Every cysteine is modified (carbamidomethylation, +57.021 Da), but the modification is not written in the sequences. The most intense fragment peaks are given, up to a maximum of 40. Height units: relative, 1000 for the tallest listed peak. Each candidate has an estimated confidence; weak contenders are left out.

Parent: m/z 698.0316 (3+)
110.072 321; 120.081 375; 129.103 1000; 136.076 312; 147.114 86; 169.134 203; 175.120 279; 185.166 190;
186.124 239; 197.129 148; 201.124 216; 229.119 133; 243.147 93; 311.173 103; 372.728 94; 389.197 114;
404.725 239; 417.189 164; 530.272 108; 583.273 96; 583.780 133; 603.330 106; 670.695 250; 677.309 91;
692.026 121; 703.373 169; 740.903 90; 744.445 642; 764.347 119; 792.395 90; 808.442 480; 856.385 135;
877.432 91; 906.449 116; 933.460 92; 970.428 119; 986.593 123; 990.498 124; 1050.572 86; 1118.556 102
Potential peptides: {"EPAHLM[Oxidation]SLFGGKPM[Oxidation]IIYR": "possible"}
Observed mass: 2091.073 Da
Peak assignments: 175.120 (y1 +R) | 808.442 (y6) | 404.725 (y6 2+) | 1050.572 (y9 +GGK) | 744.445 (y6-CH4SO) | 417.189 (b4-H2O) | 530.272 (b5-H2O) | 677.309 (b6-H2O) | 764.347 (b7-H2O) | 877.432 (b8-H2O) | 692.026 (prec-H2O 3+) | 243.147 (internal GGK) | 110.072 (immonium H) | 120.081 (immonium F) | 136.076 (immonium Y)

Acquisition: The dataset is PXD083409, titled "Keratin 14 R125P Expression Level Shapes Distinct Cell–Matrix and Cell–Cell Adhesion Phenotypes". The sample was sourced from Homo sapiens. Experimental condition: material: integrin adhesion complexes from keratinocytes; time: 72 h culture; extract: DTBP-crosslinked integrin adhesion complex isolation, in-gel trypsin digestion. The sample was digested using trypsin. Spectra were acquired on Q Exactive HF.